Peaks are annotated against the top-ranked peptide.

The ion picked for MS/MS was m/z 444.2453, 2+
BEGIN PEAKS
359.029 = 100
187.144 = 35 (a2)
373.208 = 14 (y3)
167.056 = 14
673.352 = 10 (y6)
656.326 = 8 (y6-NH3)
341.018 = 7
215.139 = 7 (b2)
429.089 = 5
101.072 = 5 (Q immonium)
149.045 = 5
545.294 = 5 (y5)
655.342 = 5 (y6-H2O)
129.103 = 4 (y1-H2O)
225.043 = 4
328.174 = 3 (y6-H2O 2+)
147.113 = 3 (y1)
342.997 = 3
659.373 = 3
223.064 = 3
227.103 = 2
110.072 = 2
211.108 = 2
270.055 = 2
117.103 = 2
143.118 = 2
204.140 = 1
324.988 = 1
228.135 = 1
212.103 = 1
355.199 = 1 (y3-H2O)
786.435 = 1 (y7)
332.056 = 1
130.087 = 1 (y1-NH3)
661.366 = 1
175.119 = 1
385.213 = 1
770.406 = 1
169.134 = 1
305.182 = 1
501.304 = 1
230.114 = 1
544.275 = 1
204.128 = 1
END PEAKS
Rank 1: TLQTAPEK
Confidence in the match: very high
Calculated mass: 886.4760 Da
Matched intensity: 37%
Bond coverage: 5 of 7
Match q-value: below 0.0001
Protein match: Nucleolar complex protein 3 homolog (NOC3L, Q8WTT2)
Residues: 140-147
Species: Homo sapiens
Residues whose order the peaks leave open: T4-A5, P6-E7

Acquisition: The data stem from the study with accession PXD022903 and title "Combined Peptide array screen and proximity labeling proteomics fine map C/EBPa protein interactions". Sample from Homo sapiens. Conditions of this sample: strain: NB4; material: cells; extract: neutravidin pulldown of biotinylated proteins; method: BioID, label-free DDA, Q Exactive HF-X. Protease: trypsin. The fragments were produced by HCD.